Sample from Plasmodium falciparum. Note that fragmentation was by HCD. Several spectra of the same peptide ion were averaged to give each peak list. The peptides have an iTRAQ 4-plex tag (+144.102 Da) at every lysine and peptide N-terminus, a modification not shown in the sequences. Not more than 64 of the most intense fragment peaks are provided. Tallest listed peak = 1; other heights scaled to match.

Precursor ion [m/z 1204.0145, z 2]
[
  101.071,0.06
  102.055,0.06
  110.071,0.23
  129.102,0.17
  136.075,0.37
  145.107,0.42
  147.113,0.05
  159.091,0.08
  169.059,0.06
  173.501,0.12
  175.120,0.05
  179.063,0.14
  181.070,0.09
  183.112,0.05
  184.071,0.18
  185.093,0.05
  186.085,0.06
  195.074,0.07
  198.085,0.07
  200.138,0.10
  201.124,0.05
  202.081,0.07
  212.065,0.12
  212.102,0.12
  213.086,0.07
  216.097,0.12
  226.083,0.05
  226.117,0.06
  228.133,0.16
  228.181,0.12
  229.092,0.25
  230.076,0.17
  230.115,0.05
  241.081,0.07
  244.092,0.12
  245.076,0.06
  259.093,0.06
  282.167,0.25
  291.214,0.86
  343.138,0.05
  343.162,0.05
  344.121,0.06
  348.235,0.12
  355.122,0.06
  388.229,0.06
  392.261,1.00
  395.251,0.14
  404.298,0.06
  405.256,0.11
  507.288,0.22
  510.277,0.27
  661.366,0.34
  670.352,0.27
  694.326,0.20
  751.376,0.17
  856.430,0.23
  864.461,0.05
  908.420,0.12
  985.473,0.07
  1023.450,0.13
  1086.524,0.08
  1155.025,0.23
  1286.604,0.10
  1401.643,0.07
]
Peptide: HIDS[Phospho]DVDDAETEWYDTK
Certainty: very strong, 99%
Modifications: phosphorylation on S4 | Calculated monoisotopic mass: 2406.0144 Da | Intensity explained: 56% | Bonds covered: 11 of 16
Assignments: 102.055 [immonium E] | 110.071 [immonium H] | 136.075 [immonium Y] | 145.107 [intact tag] | 159.091 [immonium W] | 282.167 [b1+] | 291.214 [y1+] | 392.261 [y2+] | 395.251 [b2+] | 507.288 [y3+] | 510.277 [b3+] | 670.352 [y4+] | 694.326 [b5-H3PO4+] | 856.430 [y5+] | 908.420 [b7-H3PO4+] | 985.473 [y6+] | 1023.450 [b8-H3PO4+] | 1086.524 [y7+] | 1155.025 [prec-H3PO4++] | 1286.604 [y9+]